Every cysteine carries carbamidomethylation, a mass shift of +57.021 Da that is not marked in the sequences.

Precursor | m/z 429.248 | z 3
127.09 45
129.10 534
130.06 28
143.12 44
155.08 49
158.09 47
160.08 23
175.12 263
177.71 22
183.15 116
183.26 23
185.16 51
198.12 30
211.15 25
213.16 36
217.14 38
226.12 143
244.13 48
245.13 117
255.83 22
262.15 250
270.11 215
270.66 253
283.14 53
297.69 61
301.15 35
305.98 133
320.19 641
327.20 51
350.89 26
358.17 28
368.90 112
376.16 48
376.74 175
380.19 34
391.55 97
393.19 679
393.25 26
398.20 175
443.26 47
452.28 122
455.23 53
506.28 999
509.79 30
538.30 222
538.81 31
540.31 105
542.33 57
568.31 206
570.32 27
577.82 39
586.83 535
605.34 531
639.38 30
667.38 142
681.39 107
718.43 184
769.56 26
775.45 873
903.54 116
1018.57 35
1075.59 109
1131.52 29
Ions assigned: 175.12 = y1 +R; 262.15 = y2 +S; 393.19 = y3 +M; 506.28 = y4 +L; 605.34 = y5 +V; 718.43 = y6 +L; 775.45 = y7 +G; 903.54 = y8 +K; 452.28 = y8++; 1018.57 = y9 +D; 509.79 = y9++; 1075.59 = y10 +G; 538.30 = y10++; 586.83 = y11++ +P; 391.55 = y11+++; 211.15 = b2 +LP; 568.31 = b6; 681.39 = b7 +L; 158.09 = y1-NH3; 245.13 = y2-NH3; 376.16 = y3-NH3; 577.82 = y11-H2O++; 183.15 = a2; 540.31 = a6; 127.09 = int. PG-CO; 155.08 = int. PG; 185.16 = int. LV-CO; 213.16 = int. LV; 244.13 = int. DK; 270.11 = int. PGD; 358.17 = int. GDKG; 398.20 = int. PGDK; 455.23 = int. PGDKG
Top hit: LPGDKGLVLMSR (almost certain, 99%)
PTMs: none
Cleavages seen: 11 of 11
Organism: Homo sapiens
Measured neutral mass: 1284.722 Da
Stretches of unproven order: none

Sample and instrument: The sample under study is from Homo sapiens. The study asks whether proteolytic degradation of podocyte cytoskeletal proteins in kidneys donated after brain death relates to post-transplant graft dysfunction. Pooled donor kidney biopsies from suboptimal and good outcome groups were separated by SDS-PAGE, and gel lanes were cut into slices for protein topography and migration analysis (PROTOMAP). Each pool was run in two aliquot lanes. Sample details: run type: fraction series; material: kidney cortex biopsy, pooled; fraction: gel slice 10. The digesting enzyme was trypsin. Spectrometer: Q Exactive HF.